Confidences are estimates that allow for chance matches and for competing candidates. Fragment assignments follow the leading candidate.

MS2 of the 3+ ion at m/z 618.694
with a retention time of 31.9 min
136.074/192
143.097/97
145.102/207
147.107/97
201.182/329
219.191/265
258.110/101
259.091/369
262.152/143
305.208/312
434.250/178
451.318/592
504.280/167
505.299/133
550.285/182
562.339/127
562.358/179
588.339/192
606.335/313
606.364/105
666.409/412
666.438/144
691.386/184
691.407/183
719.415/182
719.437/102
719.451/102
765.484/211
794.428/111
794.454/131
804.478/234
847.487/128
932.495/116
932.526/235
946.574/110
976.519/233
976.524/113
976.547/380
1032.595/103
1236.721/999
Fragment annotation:
ion	m/z
y1	451.318
y3	666.409
y4	765.484
b1	434.250
b2	505.299
b3	606.335
b4	719.415
b5	847.487
b6	976.524
y2-NH3	562.358
b3-H2O	588.339
Proposed peptide: (itraq8)-EATIQEIVSQK(itraq8) (confidence 0.99)
Intensity explained: 30% | Bond coverage: 9 of 10 | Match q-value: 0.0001 | From protein: WIT1/2 N-terminal helical bundle domain-containing protein (Ahy_A03g016214, A0A445E2K3) | Organism: Arachis hypogaea | Neutral mass: 1853.060 Da | Residues whose order the peaks leave open: S9-Q10

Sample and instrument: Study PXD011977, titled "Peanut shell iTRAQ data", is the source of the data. The sample was prepared from Arachis hypogaea. Sample conditions: run type: fraction series; material: shell; extract: high-pH reversed-phase peptide fraction; itraq channels: mixed treatment conditions. Proteolytic enzyme: trypsin. Measured on TripleTOF 5600.